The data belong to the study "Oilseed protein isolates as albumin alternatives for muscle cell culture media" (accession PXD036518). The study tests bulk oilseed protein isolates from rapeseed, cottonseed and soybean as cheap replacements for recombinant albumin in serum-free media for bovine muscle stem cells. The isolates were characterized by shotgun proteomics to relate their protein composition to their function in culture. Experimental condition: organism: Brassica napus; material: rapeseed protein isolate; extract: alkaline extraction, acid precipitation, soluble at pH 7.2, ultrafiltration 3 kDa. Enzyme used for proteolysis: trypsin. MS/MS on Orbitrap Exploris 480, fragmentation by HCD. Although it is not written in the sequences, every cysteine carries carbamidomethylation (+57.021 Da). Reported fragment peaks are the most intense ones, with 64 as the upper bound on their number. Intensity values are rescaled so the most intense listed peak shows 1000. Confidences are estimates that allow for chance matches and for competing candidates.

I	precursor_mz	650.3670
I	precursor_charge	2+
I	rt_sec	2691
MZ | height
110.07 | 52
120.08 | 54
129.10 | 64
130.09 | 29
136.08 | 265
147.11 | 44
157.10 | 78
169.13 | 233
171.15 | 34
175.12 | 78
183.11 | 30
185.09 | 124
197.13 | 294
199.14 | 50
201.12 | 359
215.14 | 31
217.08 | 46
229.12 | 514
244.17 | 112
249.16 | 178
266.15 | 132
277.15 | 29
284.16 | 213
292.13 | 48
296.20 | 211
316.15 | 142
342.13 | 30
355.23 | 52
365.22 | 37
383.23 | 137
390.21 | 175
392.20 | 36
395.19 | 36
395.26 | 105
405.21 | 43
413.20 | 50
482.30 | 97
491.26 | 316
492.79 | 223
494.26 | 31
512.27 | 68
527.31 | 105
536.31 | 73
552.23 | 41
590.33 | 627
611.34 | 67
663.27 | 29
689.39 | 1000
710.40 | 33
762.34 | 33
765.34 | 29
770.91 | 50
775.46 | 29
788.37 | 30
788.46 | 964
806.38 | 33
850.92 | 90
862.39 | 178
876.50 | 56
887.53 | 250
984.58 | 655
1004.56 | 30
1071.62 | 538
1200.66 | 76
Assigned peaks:
y1	175.12
y4	390.21
y5	491.26
y6	590.33
y7	689.39
y8	788.46
y9	887.53
y10	984.58
y10^2	492.79
y11	1071.62
y11^2	536.31
y12	1200.66
b2	229.12
b3	316.15
b4	413.20
b5	512.27
b6	611.34
b7	710.40
y11-H2O^2	527.31
b4-H2O	395.19
b5-H2O	494.26
a2	201.12
internal-SP-CO	157.10
internal-PV-CO	169.13
internal-VV-CO	171.15
internal-SP	185.09
internal-PV	197.13
internal-VV	199.14
internal-ES	217.08
internal-SPV-H2O	266.15
internal-SPV	284.16
internal-PVV	296.20
internal-SPVV	383.23
internal-PVVV	395.26
Leading candidate: VESPVVVVTGASR (99%)
Modified residues: none | Chemical formula: C56H98N16O19 | Explained intensity: 81% | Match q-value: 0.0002 | Neutral mass: 1298.719 Da